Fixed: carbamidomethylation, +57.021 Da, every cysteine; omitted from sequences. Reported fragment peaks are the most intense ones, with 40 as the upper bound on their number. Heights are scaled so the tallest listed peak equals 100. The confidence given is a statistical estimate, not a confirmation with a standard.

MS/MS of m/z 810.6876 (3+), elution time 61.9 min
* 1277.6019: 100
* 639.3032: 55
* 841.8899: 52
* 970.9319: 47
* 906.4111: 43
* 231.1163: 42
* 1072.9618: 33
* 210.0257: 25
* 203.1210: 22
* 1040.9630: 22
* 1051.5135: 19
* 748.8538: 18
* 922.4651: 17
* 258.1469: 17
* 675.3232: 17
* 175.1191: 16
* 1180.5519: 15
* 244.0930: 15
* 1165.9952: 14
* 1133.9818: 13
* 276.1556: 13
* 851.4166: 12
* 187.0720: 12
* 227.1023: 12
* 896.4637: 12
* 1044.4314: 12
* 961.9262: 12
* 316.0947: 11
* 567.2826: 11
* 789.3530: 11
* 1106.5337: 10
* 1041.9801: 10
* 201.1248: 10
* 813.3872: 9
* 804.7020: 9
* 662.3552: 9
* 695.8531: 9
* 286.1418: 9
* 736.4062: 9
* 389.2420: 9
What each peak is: 187.0720 [internal GE], 244.0930 [internal GEG], 258.1469 [a3], 276.1556 [y2], 286.1418 [b3], 389.2420 [y3], 567.2826 [y10(2+)], 662.3552 [y6], 675.3232 [y12(2+)], 748.8538 [y13(2+)], 789.3530 [precursor-CH4SO(3+)], 813.3872 [y14(2+)], 841.8899 [y15(2+)], 906.4111 [y8], 961.9262 [y17-H2O(2+)], 970.9319 [y17(2+)], 1040.9630 [y19-CH4SO(2+)], 1044.4314 [y18(2+)], 1072.9618 [y19(2+)], 1133.9818 [b21-NH3(2+)], 1165.9952 [y21(2+)]
Likeliest peptide: VGEGM[+15.9949]EEGEFSEAREDMAALEK
Probability: 99%
Mods: oxidation on M5; Formula: C99H156N26O41S2; Backbone bonds with an ion: 13 of 21; Observed mass: 2429.041 Da; Order not fixed by the main ion series: G2-E3, S11-E12, A13-R14, E15-D16, M17-A19, E21-K22

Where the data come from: Sample origin: Homo sapiens. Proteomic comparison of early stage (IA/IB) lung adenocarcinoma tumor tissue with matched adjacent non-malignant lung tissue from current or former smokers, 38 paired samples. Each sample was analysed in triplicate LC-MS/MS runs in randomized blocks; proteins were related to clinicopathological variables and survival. Conditions of this sample: material: lung tissue; clinical group: adjacent non-malignant lung tissue; method: nanoLC-MS/MS, Q Exactive Plus, data-dependent, label-free. Peptide fragmentation: HCD.